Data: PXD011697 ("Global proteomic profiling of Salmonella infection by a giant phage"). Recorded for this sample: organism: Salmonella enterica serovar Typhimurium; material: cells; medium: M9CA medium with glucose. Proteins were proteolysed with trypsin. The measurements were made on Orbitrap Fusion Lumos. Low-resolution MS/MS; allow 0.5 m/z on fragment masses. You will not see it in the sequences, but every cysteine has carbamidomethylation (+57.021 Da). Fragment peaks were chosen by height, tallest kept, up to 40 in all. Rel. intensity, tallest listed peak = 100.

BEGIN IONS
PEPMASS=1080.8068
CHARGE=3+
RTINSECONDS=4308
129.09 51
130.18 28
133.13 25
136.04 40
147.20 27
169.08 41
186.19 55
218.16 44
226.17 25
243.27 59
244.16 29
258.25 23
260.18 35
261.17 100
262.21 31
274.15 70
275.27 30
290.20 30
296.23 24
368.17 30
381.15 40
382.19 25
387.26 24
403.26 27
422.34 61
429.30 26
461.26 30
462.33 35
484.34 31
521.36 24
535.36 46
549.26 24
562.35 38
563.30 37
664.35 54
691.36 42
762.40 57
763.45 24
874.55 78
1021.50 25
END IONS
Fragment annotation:
y1: 147.20
y2: 261.17
y4: 461.26
y5: 562.35
y6: 691.36
y7: 762.40
y17+++: 664.35
b2: 186.19
b4: 403.26
y1-H2O: 129.09
b2-NH3: 169.08
b3-NH3: 226.17
b5-NH3: 549.26
b3 or y2-H2O: 243.27
Y immonium: 136.04
y7 iso1: 763.45
Candidates, best first:
* GQGCYATGAGTGIGCYMMGNDDLKAETSINK (0.90)
Modified residues: only the fixed ones; Precursor error: -0.2 ppm; Explained intensity: 45%; Bonds covered: 9 of 30; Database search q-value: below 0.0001; Measured neutral mass: 3239.399 Da; Stretches of unproven order: G1-Q2, G3-C4, Y5-G14, C15-K24, S28-I29